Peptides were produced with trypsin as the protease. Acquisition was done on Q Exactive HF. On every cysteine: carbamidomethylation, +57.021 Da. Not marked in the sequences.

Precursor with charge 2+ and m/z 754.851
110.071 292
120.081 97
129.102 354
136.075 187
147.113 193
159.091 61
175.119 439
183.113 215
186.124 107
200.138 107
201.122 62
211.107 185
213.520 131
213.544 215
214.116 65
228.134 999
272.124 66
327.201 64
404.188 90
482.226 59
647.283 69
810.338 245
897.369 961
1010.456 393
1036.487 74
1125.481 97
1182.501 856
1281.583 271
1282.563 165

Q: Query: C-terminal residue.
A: Residue: arginine (R).

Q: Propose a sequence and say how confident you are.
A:
  LNVGDISYNENDR (almost certain)

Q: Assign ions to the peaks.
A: 175.119 y1; 404.188 y3; 810.338 y6; 897.369 y7; 1010.456 y8; 1125.481 y9; 1182.501 y10; 1281.583 y11; 228.134 b2; 327.201 b3; 211.107 b2-NH3; 482.226 b5-NH3; 200.138 a2; 183.113 internal IS-H2O; 201.122 internal IS; 272.124 internal VGD; 136.075 Y immonium